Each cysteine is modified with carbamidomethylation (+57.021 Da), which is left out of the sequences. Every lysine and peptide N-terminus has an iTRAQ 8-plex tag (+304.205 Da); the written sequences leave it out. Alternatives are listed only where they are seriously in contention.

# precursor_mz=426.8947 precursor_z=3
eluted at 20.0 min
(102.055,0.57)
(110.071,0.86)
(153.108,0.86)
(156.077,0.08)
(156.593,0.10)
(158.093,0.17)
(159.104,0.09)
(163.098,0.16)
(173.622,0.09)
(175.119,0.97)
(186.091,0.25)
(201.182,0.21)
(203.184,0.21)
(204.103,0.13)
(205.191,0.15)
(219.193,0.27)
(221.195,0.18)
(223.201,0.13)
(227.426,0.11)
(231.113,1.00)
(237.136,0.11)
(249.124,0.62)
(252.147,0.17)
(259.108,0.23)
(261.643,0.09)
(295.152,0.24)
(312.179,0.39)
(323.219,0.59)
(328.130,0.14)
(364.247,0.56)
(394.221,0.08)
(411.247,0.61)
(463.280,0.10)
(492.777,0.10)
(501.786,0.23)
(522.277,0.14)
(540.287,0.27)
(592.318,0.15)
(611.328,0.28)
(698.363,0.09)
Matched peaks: 102.055 -> imm E | 110.071 -> imm H | 156.593 -> y2²⁺ | 158.093 -> y1-NH3 | 175.119 -> y1 | 261.643 -> y4-H2O²⁺ | 295.152 -> y2-NH3 | 312.179 -> y2 | 394.221 -> y3-NH3 | 411.247 -> y3 | 522.277 -> y4-H2O | 540.287 -> y4 | 611.328 -> y5 | 698.363 -> y6
Leading candidate: EFSAEVHR
Match probability: 99%
Theoretical neutral mass: 1277.6671 Da
Explained intensity: 41%
Observed mass: 1277.662 Da

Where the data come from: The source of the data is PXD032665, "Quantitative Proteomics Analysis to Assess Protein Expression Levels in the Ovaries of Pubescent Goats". The biological source of the sample is Capra hircus. Conditions of this sample: strain: Anhui white goat; material: ovary; itraq mix: prepubertal and pubertal ovaries. enzyme=trypsin. MS instrument: Q Exactive HF.